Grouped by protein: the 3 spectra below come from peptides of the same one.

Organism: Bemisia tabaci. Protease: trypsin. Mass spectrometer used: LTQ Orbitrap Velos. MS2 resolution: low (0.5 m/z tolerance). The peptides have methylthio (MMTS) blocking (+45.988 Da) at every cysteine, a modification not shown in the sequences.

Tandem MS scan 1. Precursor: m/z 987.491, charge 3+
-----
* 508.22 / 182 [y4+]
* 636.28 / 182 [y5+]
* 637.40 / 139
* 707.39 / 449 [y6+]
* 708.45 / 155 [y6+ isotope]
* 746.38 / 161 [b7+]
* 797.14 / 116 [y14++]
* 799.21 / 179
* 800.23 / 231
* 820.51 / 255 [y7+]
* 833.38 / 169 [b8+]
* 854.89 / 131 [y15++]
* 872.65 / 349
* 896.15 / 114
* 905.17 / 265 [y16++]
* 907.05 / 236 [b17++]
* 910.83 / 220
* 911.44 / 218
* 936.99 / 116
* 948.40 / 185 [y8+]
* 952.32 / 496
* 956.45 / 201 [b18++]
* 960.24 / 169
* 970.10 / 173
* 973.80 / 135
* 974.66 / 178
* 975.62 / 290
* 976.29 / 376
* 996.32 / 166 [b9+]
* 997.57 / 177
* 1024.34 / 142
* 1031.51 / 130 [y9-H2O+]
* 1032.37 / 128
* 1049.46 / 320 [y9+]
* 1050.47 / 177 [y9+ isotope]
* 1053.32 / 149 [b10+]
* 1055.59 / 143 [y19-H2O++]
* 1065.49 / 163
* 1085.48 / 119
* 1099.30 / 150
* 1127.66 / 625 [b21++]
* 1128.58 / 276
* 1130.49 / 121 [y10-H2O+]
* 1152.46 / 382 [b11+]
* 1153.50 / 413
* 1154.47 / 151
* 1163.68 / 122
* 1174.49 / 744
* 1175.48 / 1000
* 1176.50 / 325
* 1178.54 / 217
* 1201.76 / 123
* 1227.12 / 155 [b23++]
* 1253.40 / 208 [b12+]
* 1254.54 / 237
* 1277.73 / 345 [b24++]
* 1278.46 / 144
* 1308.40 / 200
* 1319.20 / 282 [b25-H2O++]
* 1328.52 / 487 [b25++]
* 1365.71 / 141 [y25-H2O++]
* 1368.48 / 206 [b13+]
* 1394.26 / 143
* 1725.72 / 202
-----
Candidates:
  VIDPYSASYGVTDPEFAVTQIAQTTMR, 0.90

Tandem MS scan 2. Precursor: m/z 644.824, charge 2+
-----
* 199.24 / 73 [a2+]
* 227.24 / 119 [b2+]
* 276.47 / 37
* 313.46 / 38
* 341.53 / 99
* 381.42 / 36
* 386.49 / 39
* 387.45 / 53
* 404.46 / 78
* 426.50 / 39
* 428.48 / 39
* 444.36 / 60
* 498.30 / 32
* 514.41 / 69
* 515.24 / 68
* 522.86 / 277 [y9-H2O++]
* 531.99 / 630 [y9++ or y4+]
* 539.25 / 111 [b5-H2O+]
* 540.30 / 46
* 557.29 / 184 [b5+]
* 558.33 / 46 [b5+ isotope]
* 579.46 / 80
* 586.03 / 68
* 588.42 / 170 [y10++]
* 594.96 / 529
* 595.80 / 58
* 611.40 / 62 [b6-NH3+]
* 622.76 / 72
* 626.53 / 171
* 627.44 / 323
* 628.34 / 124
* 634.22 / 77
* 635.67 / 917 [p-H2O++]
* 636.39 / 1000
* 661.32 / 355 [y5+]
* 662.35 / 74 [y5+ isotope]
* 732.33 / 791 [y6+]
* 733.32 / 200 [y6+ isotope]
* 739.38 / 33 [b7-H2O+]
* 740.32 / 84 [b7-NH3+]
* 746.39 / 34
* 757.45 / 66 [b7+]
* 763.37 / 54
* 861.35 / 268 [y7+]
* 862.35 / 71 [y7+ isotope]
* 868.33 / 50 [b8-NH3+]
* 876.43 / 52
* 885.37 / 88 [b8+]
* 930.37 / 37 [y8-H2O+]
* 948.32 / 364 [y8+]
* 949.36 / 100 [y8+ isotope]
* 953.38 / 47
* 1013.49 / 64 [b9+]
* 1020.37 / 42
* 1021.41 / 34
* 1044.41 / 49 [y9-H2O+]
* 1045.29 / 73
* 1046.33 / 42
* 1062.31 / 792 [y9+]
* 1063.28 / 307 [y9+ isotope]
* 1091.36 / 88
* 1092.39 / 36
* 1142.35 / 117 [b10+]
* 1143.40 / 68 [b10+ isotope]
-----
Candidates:
  ILNSEAEQQEK, 0.99

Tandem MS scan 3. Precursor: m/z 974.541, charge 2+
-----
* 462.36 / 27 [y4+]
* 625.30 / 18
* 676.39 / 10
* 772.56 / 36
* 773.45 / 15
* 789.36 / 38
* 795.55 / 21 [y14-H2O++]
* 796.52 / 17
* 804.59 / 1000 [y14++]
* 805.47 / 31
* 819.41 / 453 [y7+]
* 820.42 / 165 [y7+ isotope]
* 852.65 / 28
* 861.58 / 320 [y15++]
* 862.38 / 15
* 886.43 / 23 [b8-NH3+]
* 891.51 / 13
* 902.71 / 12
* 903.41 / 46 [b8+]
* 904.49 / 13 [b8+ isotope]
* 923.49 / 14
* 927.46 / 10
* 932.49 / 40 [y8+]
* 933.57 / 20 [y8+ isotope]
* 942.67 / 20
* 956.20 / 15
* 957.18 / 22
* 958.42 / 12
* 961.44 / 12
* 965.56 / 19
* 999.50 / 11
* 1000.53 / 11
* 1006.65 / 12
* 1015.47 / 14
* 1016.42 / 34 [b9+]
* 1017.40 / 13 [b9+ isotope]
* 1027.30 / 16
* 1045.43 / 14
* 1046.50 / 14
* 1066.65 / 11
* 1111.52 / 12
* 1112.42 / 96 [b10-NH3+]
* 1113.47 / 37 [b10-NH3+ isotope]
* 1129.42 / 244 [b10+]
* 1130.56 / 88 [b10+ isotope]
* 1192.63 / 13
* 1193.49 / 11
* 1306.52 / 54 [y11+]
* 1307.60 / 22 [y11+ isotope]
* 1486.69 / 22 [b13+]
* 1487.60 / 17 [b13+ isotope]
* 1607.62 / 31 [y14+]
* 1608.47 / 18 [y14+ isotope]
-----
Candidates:
  ILNPGFNM[+15.9949]LIPFIDTVK, 0.90

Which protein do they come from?
Band 7 domain-containing protein (BEMITA_LOCUS877, A0A9P0EXP3).

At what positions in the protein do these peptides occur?
ILNPGFNMLIPFIDTVK (67-83), VIDPYSASYGVTDPEFAVTQIAQTTMR (118-144), ILNSEAEQQEK (235-245).

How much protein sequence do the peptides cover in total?
Of 370 residues, they cover 55 (15%).